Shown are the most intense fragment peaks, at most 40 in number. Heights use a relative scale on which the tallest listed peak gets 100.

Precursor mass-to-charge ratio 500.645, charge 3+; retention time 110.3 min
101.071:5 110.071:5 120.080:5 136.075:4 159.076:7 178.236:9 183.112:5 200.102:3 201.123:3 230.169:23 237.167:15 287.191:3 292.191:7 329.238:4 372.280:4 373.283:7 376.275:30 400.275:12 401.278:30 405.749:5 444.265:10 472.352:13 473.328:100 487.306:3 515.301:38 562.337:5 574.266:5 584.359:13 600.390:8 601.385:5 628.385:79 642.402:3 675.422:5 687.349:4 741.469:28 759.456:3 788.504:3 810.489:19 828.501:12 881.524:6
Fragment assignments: 376.275 (y_1) | 473.328 (y_2) | 237.167 (y_2++) | 601.385 (y_3) | 759.456 (y_5) | 329.238 (b_1) | 444.265 (b_2) | 515.301 (b_3) | 628.385 (b_4) | 741.469 (b_5) | 828.501 (b_6) | 584.359 (y_3-NH3) | 810.489 (b_6-H2O) | 881.524 (b_7-H2O) | 487.306 (a_3) | 600.390 (a_4) | 159.076 (int. SA) | 183.112 (int. LS-H2O) | 200.102 (int. AQ) | 201.123 (int. LS) | 101.071 (Imm-Q) | 230.169 (whole tag)
Possible identities:
- [+229.1629]-VDALLSAQPK[+229.1629] 99%
Molecular formula: C62[13C]8H120N14[15N]2O19
Intensity explained: 76%
Backbone bonds with an ion: 9 of 9
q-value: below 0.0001
Source protein: UDP-glucose glycoprotein glucosyltransferase 1 (UGGT1, A0ABI7YAP5)
Position in protein: 950-959
Organism: Felis catus
Order not fixed by the main ion series: none

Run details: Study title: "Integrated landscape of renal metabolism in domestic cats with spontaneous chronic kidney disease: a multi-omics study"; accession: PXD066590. Material from Felis catus was analysed. Conditions of this sample: material: kidney cortex. Proteolytic enzyme: trypsin. Instrument | Orbitrap Fusion Lumos.